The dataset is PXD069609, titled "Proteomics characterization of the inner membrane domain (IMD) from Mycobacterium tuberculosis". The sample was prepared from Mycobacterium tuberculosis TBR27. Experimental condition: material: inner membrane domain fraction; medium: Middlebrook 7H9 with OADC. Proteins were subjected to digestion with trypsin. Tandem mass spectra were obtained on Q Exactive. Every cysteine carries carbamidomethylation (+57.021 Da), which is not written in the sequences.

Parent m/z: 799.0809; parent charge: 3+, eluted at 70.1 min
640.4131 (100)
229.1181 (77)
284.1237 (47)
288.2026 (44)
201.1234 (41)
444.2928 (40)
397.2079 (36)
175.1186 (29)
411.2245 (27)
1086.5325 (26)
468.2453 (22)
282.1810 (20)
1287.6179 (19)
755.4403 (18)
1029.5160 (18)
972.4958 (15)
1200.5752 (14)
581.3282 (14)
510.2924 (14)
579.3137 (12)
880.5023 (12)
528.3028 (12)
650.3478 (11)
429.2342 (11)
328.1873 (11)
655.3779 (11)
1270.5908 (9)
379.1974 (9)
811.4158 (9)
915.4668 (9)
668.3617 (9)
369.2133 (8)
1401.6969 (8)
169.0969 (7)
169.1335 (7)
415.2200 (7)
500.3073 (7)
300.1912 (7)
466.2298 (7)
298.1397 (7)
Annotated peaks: {"y1 +R": 175.1186, "y2 +I": 288.2026, "y4 +GV": 444.2928, "y6 +PV": 640.4131, "y7 +D": 755.4403, "y8 +C": 915.4668, "y9 +G": 972.4958, "y10 +G": 1029.5160, "y11 +G": 1086.5325, "y12 +N": 1200.5752, "y13 +S": 1287.6179, "b2 +VE": 229.1181, "b3 +V": 328.1873, "b4 +S": 415.2200, "b5 +L": 528.3028, "b8 +PAD": 811.4158, "y7-H2O²⁺": 369.2133, "y13-NH3": 1270.5908, "b4-H2O": 397.2079, "b5-H2O": 510.2924, "a2": 201.1234, "a3": 300.1912, "a5": 500.3073, "int. PA": 169.0969, "int. LPA": 282.1810, "int. PAD": 284.1237, "int. EVSL": 429.2342, "int. PADLA": 468.2453, "int. PADLAL": 581.3282}
Interpretation: VEVSLPADLALSNGGGCDPVGVIR
Certainty: firm, 99%
Alternatives: nothing close
Molecular formula: C102H171N29O35S | Calculated mass: 2394.2213 Da | Error: -0.2 ppm | Bond coverage: 16 of 23 | Source protein: Biotin-dependent acyl-coenzyme A carboxylase alpha3 subunit (accA3, P96890) | Protein's organism: Mycobacterium tuberculosis | Residues the ladder does not order: V1-E2, P6-D8, L9-L11, P19-V20, G21-V22